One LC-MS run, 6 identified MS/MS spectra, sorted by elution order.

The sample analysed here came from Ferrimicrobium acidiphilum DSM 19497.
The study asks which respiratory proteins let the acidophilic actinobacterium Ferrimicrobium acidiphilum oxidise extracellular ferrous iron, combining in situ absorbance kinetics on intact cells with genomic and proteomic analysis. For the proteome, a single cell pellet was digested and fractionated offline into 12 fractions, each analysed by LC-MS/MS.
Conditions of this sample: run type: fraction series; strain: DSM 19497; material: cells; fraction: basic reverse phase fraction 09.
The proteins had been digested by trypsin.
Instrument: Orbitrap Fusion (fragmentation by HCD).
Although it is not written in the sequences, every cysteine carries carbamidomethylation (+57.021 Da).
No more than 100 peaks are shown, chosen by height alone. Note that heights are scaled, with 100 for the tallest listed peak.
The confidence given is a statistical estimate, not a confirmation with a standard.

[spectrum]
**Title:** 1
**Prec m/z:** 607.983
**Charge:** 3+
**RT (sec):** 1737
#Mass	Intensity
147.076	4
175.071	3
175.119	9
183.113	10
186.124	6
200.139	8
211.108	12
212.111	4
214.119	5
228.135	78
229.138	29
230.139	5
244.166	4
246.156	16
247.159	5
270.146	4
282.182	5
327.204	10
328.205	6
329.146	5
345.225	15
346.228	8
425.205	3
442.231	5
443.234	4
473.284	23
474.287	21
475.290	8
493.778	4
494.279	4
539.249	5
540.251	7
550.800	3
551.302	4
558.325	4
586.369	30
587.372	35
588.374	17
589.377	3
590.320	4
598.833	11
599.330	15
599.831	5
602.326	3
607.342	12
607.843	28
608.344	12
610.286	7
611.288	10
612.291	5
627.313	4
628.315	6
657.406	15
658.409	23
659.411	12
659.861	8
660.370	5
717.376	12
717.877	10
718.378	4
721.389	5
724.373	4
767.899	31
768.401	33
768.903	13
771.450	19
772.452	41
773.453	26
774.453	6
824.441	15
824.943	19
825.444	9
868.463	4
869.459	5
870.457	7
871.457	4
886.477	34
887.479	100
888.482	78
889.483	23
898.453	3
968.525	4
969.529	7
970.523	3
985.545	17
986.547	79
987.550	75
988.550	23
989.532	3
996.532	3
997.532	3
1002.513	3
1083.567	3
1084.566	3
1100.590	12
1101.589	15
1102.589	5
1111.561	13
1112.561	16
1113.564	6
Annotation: 244.166 (y2 +PK), 558.325 (y5 +LSN), 721.389 (y6 +Y), 659.861 (y11^2), 717.376 (y12^2 +D), 767.899 (y13^2 +T), 824.441 (y14^2 +L), 175.071 (b2 +SS), 214.119 (y4-18^2), 270.146 (b3-18), 147.076 (a2), 717.877 (y12^2 M+1), 718.378 (y12^2 M+2), 768.401 (y13^2 M+1), 768.903 (y13^2 M+2), 824.943 (y14^2 M+1), 825.444 (y14^2 M+2)
First choice: SSLTDDRVNLYLSNPK [0.90]
Calculated mass: 1820.9268 Da
Protein match: DUF4232 domain-containing protein (FEAC_09000, A0A0D8FWI2)
Protein positions: 126-141
Apparently also in the isolation window: LNVDNALQVAR, charge 2, m/z 606.84; its peaks: 175.119 (y1), 228.135 (b2), 246.156 (y2), 327.204 (b3), 345.225 (y3), 442.231 (b4), 473.284 (y4), 586.369 (y5), 627.313 (b6), 657.406 (y6), 771.450 (y7), 886.477 (y8), 985.545 (y9)

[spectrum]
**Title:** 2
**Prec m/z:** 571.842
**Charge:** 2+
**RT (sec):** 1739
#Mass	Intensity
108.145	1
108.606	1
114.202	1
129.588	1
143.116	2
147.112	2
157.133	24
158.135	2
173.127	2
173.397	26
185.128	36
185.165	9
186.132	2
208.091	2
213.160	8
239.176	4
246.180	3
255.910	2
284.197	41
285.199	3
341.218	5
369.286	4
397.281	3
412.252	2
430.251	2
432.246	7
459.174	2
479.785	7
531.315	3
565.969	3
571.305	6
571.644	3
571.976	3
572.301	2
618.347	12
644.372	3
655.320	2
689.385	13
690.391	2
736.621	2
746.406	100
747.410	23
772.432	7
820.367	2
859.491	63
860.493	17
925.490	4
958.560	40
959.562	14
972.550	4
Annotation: 147.112 (y1 +K), 246.180 (y2 +V), 432.246 (y4 +GE), 531.315 (y5 +V), 618.347 (y6 +S), 689.385 (y7 +A), 746.406 (y8 +G), 859.491 (y9 +L), 430.251 (y9^2), 958.560 (y10 +V), 479.785 (y10^2), 185.128 (b2 +AI), 284.197 (b3 +V), 397.281 (b4 +L), 157.133 (a2), 369.286 (a4), 185.165 (IV-28 internal), 213.160 (IV internal), 341.218 (VLGA internal), 158.135 (a2 M+1), 186.132 (b2 M+1), 285.199 (b3 M+1), 690.391 (y7 M+1), 747.410 (y8 M+1), 860.493 (y9 M+1), 959.562 (y10 M+1)
First choice: AIVLGASVGEVK [0.99]
Calculated mass: 1141.6707 Da
Protein match: Dihydrolipoyl dehydrogenase (pdhD1, A0A0D8FUU0)
Protein positions: 391-402

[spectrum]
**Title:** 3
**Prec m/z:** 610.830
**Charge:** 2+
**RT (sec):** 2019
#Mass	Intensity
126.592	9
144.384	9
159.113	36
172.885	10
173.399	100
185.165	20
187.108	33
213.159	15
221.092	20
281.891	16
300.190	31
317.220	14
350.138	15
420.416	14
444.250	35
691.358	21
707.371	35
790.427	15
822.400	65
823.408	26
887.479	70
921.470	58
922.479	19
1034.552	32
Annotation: 317.220 (y3 +LGK), 707.371 (y7), 822.400 (y8 +D), 921.470 (y9 +V), 1034.552 (y10 +I), 187.108 (b2 +SV), 300.190 (b3 +I), 159.113 (a2), 185.165 (VI-28 internal), 213.159 (VI internal), 823.408 (y8 M+1), 922.479 (y9 M+1)
First choice: SVIVDAGFDLGK [0.90]
Calculated mass: 1219.6449 Da
Protein match: Dihydropteroate synthase (folP2, A0A0D8FU35)
Protein positions: 181-192

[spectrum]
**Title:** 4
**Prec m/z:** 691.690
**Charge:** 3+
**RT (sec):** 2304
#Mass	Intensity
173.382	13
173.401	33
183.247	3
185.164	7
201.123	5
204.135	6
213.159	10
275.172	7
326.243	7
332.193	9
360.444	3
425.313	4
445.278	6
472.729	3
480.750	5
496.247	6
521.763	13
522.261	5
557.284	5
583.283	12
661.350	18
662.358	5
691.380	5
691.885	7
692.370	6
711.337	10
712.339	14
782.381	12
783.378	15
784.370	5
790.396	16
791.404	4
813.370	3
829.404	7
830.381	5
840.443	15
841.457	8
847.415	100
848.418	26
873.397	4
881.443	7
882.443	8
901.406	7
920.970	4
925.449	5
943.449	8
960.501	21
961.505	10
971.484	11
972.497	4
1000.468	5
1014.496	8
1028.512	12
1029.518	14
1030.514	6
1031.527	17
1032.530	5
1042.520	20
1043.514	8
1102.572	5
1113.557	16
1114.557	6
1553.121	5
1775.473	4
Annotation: 204.135 (y2 +GK), 275.172 (y3 +A), 332.193 (y4 +G), 445.278 (y5 +L), 661.350 (y7 +SE), 790.396 (y8 +E), 847.415 (y9 +G), 960.501 (y10 +L), 480.750 (y10^2), 1031.527 (y11 +A), 1102.572 (y12 +A), 213.159 (b2 +VI), 326.243 (b3 +L), 425.313 (b4 +V), 840.443 (b8), 971.484 (b9 +M), 1042.520 (b10 +A), 1113.557 (b11 +A), 557.284 (y6-17), 829.404 (y9-18), 830.381 (y9-17), 1014.496 (y11-17), 185.164 (a2), 662.358 (y7 M+1), 791.404 (y8 M+1), 848.418 (y9 M+1), 961.505 (y10 M+1), 1032.530 (y11 M+1), 1114.557 (b11 M+1)
First choice: VILVNDADMAALGESELGAGK [0.99]
Calculated mass: 2072.0460 Da
Protein match: Glucokinase (glkA, A0A0D8FYT2)
Protein positions: 100-120

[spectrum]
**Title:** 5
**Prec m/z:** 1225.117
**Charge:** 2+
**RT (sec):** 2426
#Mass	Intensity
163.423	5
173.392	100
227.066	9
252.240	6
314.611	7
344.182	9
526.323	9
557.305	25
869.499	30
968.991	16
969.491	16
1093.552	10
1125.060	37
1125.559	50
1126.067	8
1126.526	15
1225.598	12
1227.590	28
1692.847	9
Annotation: 557.305 (y5), 1126.526 (y10), 1227.590 (y11 +T), 968.991 (y18^2), 1125.060 (y22^2), 969.491 (y18^2 M+1), 1125.559 (y22^2 M+1), 1126.067 (y22^2 M+2)
First choice: SLPGASPM[+15.9949]GPVLVTPDELDPLGDR [0.90]
Calculated mass: 2448.2206 Da
Protein match: Ureidoglycolate lyase (FEAC_17270, A0A0D8FT94)
Protein positions: 177-200

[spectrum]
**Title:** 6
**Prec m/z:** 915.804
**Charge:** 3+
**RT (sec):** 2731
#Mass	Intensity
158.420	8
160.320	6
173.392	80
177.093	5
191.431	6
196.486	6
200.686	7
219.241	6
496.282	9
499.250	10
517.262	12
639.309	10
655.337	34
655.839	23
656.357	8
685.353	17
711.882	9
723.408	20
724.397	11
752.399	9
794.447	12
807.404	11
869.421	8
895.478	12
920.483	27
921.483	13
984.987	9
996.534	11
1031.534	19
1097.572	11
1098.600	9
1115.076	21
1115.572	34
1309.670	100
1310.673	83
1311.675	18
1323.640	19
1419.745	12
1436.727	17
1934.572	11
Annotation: 496.282 (y4), 723.408 (y7 +GAV), 794.447 (y8 +A), 895.478 (y9 +T), 996.534 (y10 +T), 1097.572 (y11 +T), 1309.670 (y13 +PD), 655.337 (y13^2), 711.882 (y14^2 +L), 1115.076 (y23^2), 517.262 (b5), 685.353 (b7 +PA), 869.421 (b9 +PS), 1323.640 (b14), 1436.727 (b15 +L), 499.250 (b5-18), 655.839 (y13^2 M+1), 1115.572 (y23^2 M+1), 1310.673 (y13 M+1), 1311.675 (y13 M+2)
First choice: TSLSQPAPSPTAANLPDTTTAGAVSVYK [0.90]
Calculated mass: 2744.3869 Da
Protein match: Periplasmic oligopeptide-binding protein (oppA, A0A0D8FXN5)
Protein positions: 215-242